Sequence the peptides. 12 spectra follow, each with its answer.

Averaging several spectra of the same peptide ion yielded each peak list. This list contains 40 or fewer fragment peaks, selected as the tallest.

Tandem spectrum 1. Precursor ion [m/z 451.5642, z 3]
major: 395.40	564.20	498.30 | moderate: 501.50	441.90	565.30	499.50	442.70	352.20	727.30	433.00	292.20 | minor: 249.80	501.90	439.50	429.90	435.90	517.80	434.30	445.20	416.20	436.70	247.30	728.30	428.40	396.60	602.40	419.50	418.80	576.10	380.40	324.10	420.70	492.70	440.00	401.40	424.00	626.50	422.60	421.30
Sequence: C(pyrocam)AHPDYKPLLR
Estimated probability: 99%
Protein: Acetyl-CoA hydrolase (ach1, Q9UUJ9) | Residues: 468-478 | Taxon: Schizosaccharomyces pombe
Ions assigned: y4++ (249.80), a3+ (324.10), b3+ (352.20), y6++ (395.40), y3+ (401.40), b7++ (428.40), y4+ (498.30), y8++ (501.50), b5+ (564.20), b5+ iso1 (565.30), y5+ (626.50), b6+ (727.30), b6+ iso1 (728.30)

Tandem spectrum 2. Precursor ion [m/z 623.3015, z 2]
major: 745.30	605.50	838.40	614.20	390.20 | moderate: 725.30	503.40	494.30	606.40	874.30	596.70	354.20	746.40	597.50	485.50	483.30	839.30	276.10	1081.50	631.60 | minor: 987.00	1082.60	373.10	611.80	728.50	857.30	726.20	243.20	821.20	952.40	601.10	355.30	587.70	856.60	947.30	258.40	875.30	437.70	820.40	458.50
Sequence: EELENQLNEK
Estimated probability: 99%
Chemical formula: C51H84N14O22 | Protein: Nucleoporin nup211 (nup211, O74424) | Residues: 1608-1617 | Taxon: Schizosaccharomyces pombe
Ions assigned: y2+ (276.10), b3-H2O+ (354.20), y3-NH3+ or y6++ (373.10), y3+ (390.20), y7++ (437.70), b4-H2O+ (483.30), y8++ (494.30), y4+ (503.40), prec-H2O++ (614.20), b6-H2O+ (725.30), b6-H2O+ iso1 (726.20), y6+ (745.30), y6+ iso1 (746.40), b7-H2O+ (838.40), b7-H2O+ iso1 (839.30), y7-NH3+ (857.30), y7+ (874.30), y7+ iso1 (875.30), b8-H2O+ (952.40), b9-H2O+ (1081.50), b9-H2O+ iso1 (1082.60)

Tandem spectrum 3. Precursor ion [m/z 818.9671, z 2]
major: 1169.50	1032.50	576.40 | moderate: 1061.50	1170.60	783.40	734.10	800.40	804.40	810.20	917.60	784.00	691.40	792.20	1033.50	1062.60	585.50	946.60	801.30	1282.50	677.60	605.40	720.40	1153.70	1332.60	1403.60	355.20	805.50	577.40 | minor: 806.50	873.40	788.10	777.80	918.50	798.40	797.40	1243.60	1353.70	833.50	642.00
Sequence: AVIALHDLLDSLAASK
Estimated probability: 99%
Chemical formula: C73H125N19O23 | Protein: 26S proteasome regulatory subunit rpn8 (rpn8, O74440) | Residues: 285-300 | Taxon: Schizosaccharomyces pombe
Ions assigned: b4+ (355.20), y6+ (576.40), y11++ (585.50), b6+ (605.40), y12++ (642.00), y13++ (677.60), y7+ (691.40), b7+ (720.40), y14++ (734.10), y15++ (783.40), y8+ (804.40), y8+ iso1 (805.50), prec-H2O++ (810.20), b8+ (833.50), y9+ (917.60), y9+ iso1 (918.50), b9+ (946.60), y10+ (1032.50), y10+ iso1 (1033.50), b10+ (1061.50), b10+ iso1 (1062.60), y11+ (1169.50), y11+ iso1 (1170.60), b12-H2O+ (1243.60), y12+ (1282.50), b13+ (1332.60), y13+ (1353.70), b14+ (1403.60)

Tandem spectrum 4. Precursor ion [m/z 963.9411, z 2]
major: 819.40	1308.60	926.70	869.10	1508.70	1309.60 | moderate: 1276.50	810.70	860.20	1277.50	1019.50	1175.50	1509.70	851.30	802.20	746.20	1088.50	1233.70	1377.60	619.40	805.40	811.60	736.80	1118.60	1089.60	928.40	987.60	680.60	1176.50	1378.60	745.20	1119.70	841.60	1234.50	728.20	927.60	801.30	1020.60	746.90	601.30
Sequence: FTEQLPRDTSTTMEVDG
Estimated probability: 99%
Chemical formula: C80H127N21O32S | Protein: DNA-directed RNA polymerases I and III subunit RPAC2 (rpc19, Q09177) | Residues: 109-125 | Taxon: Schizosaccharomyces pombe
Ions assigned: b5-H2O+ (601.30), b5+ (619.40), b14++ (819.40), b15++ (869.10), b8+ (987.60), b9+ (1088.50), b9+ iso1 (1089.60), b10+ (1175.50), b10+ iso1 (1176.50), b11+ (1276.50), b11+ iso1 (1277.50), y12+ (1308.60), y12+ iso1 (1309.60), b12+ (1377.60), b12+ iso1 (1378.60), b13+ (1508.70), b13+ iso1 (1509.70)

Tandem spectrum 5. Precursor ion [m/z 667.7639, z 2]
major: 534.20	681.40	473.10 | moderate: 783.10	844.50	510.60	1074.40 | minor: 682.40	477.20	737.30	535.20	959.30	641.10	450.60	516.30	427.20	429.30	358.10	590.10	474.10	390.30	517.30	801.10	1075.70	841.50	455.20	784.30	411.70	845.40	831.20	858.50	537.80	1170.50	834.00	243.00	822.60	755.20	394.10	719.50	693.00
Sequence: EMDDYFGSNEK
Estimated probability: 99%
Chemical formula: C56H79N13O23S | Protein: mRNA export protein mlo3 (mlo3, Q09330) | Residues: 188-198 | Taxon: Schizosaccharomyces pombe
Ions assigned: b2-H2O+ (243.00), b3-H2O+ (358.10), y3+ (390.30), b4-H2O+ (473.10), b4-H2O+ iso1 (474.10), y4+ (477.20), y5-H2O+ (516.30), y5+ (534.20), y5+ iso1 (535.20), y9++ (537.80), y6+ (681.40), y6+ iso1 (682.40), b6-H2O+ (783.10), b6+ (801.10), y7+ (844.50), y7+ iso1 (845.40), b7+ (858.50), y8+ (959.30), y9+ (1074.40), b10-H2O+ (1170.50)

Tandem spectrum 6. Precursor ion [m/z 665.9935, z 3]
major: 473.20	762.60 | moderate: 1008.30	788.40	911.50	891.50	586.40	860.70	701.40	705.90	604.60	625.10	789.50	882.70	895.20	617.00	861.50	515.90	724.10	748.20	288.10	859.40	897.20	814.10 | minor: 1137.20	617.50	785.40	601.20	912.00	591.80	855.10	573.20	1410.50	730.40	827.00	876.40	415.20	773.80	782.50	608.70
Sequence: DVEEQFFIEASDIGQLR
Estimated probability: 99%
Chemical formula: C88H134N22O31 | Protein: DNA damage tolerance protein rad31 (rad31, P79064) | Residues: 70-86 | Taxon: Schizosaccharomyces pombe
Ions assigned: y2+ (288.10), y4+ or b4+ (473.20), a5+ (573.20), y5+ (586.40), b5+ (601.20), b10++ (604.60), y11++ (625.10), y6+ (701.40), b12++ (705.90), b6+ (748.20), y13++ or b13++ (762.60), y7+ (788.40), y7+ iso1 (789.50), y14++ (827.00), b15++ (855.10), y8+ (859.40), y15++ (891.50), b7+ (895.20), b16++ (911.50), b8+ (1008.30), b9+ (1137.20), b12+ (1410.50)

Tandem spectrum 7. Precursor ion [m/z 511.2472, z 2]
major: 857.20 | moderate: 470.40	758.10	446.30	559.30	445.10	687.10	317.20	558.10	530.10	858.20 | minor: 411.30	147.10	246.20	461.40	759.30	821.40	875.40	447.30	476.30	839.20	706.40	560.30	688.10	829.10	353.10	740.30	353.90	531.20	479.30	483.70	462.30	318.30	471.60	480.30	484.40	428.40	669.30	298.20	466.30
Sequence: EADM(ox)IEAVK
Estimated probability: 99%
Chemical formula: C42H72N10O17S | Protein: Alcohol dehydrogenase (adh1, P00332) | Residues: 227-235 | Taxon: Schizosaccharomyces pombe
Ions assigned: y1+ (147.10), y2+ (246.20), y3+ (317.20), y7++ (411.30), b4-H2O+ (445.10), y4+ (446.30), y4+ iso1 (447.30), b5-H2O+ (558.10), y5+ (559.30), y5+ iso1 (560.30), y6+ (706.40), y7+ (821.40)

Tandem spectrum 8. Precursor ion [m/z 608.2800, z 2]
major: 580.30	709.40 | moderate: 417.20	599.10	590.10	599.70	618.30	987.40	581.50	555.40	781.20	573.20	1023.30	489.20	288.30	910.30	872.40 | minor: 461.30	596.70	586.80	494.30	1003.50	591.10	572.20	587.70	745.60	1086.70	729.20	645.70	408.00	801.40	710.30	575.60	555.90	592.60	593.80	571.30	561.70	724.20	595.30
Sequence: EVDYEYEIR
Estimated probability: 99%
Chemical formula: C54H78N12O20 | Protein: Spindle pole body protein pcp1 (pcp1, Q92351) | Residues: 280-288 | Taxon: Schizosaccharomyces pombe
Ions assigned: y2+ (288.30), y3+ (417.20), b4-H2O+ (489.20), y7++ (494.30), y4+ (580.30), prec-H2O++ (599.10), b5-H2O+ (618.30), y5+ (709.40), y5+ iso1 (710.30), b6-H2O+ (781.20), y6+ (872.40), b7-H2O+ (910.30), y7+ (987.40)

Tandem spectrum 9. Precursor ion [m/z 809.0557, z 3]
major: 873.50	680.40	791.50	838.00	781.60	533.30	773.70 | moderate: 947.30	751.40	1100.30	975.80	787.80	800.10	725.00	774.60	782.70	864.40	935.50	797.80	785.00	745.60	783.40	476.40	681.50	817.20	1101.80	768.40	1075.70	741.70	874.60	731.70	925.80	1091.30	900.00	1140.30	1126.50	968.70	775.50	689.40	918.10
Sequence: IC(cam)FAVNSPC(cam)QEALAIAFGEAEK
Estimated probability: 90%
Chemical formula: C106H165N27O34S2 | Protein: Uncharacterized aminotransferase C6B12.04c (SPAC6B12.04c, O14209) | Residues: 278-299 | Taxon: Schizosaccharomyces pombe
Ions assigned: y4+ (476.40), y5+ (533.30), y6+ (680.40), y6+ iso1 (681.50), y7+ (751.40), b14++ (781.60), b15++ (838.00), y8+ (864.40), b16++ (873.50), y17++ (918.10), y9+ (935.50), b17++ (947.30), b18++ (975.80), b20++ (1075.70), b21++ (1140.30)

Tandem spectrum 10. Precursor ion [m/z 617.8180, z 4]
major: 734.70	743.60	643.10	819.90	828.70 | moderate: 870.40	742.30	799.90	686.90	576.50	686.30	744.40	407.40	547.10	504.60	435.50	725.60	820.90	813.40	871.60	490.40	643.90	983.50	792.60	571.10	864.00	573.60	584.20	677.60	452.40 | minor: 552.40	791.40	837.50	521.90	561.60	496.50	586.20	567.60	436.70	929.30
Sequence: HLC(cam)AIFAGLNSGFEQIHGLLDR
Estimated probability: 90%
Chemical formula: C110H170N32O31S | Protein: Phenylalanine--tRNA ligase beta subunit (frs1, O42849) | Residues: 485-506 | Taxon: Schizosaccharomyces pombe
Ions assigned: b7++ (407.40), y16+++ (576.50), y11++ (643.10), b6+ (742.30), y13++ (743.60), y14++ (799.90), b7+ (813.40), y15++ (828.70), y16++ (864.00), b8+ (870.40), b8+ iso1 (871.60), b9+ (983.50)

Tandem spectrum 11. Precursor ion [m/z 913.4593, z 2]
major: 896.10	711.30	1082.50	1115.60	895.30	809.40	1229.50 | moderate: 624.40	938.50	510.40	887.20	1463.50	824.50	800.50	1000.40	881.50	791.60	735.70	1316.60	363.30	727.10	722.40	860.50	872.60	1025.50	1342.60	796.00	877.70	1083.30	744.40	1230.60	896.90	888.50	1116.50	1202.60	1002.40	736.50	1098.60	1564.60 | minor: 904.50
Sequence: IIEQLM(ox)GSNLSNFTSR
Estimated probability: 99%
Chemical formula: C77H128N22O27S | Protein: U1 snRNP-associated protein usp106 (usp106, Q9USM4) | Residues: 8-23 | Taxon: Schizosaccharomyces pombe
Ions assigned: y3+ (363.30), y4+ (510.40), y5+ (624.40), y6+ (711.30), y13-H2O++ or b6-NH3+ (727.10), b6+ (744.40), y14-H2O++ (791.60), y14++ (800.50), y7+ (824.50), a8+ (860.50), b8+ (888.50), prec-H2O++ (904.50), y8+ (938.50), b9+ (1002.40), y9+ (1025.50), y10+ (1082.50), y10+ iso1 (1083.30), b10-NH3+ (1098.60), b10+ (1115.60), b10+ iso1 (1116.50), b11+ (1202.60), y11+ (1229.50), y11+ iso1 (1230.60), b12+ (1316.60), y12+ (1342.60), b13+ (1463.50), b14+ (1564.60)

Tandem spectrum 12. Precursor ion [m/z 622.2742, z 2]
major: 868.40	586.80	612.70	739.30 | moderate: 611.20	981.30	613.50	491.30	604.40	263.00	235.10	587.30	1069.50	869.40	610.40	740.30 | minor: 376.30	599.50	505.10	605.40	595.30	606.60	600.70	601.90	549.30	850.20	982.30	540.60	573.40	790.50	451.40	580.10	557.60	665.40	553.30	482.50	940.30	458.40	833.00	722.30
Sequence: DFIEQC(cam)FER
Estimated probability: 99%
Chemical formula: C54H78N14O18S | Protein: MAP kinase kinase kinase wis4 (wis4, O14299) | Residues: 1281-1289 | Taxon: Schizosaccharomyces pombe
Ions assigned: a2+ (235.10), b2+ (263.00), b3+ (376.30), y3+ (451.40), y7++ (491.30), b4+ (505.10), y4+ (611.20), y5-NH3+ (722.30), y5+ (739.30), y5+ iso1 (740.30), y6+ (868.40), y6+ iso1 (869.40), b7+ (940.30), y7+ (981.30), y7+ iso1 (982.30), b8+ (1069.50)

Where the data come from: The analysed material came from Schizosaccharomyces pombe. Fragmentation technique: CID. MS2 resolution: low (0.5 m/z tolerance).